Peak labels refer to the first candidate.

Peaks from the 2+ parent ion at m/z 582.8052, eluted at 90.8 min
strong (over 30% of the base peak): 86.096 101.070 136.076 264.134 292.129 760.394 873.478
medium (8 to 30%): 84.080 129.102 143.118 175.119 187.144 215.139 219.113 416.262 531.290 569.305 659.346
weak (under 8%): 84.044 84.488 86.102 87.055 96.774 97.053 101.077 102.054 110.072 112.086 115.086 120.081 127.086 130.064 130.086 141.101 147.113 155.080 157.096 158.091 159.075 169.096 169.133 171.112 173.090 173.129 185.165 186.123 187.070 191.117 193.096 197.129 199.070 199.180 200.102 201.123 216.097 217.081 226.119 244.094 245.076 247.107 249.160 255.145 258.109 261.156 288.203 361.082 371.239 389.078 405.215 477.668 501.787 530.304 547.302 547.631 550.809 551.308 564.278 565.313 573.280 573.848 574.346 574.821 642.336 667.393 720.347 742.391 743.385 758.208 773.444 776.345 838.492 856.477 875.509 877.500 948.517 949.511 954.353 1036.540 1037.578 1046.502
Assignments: y1 +R at 175.119 | y2 +I at 288.203 | y3 +Q at 416.262 | y4 +D at 531.290 | y5 +Q at 659.346 | y6 +T at 760.394 | y7 +I at 873.478 | y8 +Y at 1036.540 | b2 +[+57.0215]-AY at 292.129 | b3 +I at 405.215 | y1-NH3 at 158.091 | y6-H2O at 742.391 | a1 at 101.070 | a2 at 264.134 | internal IT-CO at 187.144 | internal IT-H2O at 197.129 | internal IT at 215.139 | internal QD-CO at 216.097 | internal QD at 244.094 | imm(Q-NH3) at 84.044 | imm(L/I) at 86.096 | imm(R-NH3) at 112.086 | imm(Y) at 136.076
Assignment: [+57.0215]-AYITQDQIR 0.80
Observed mass: 1163.596 Da

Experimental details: The digestion used trypsin. Instrument: Q Exactive (fragmentation by HCD).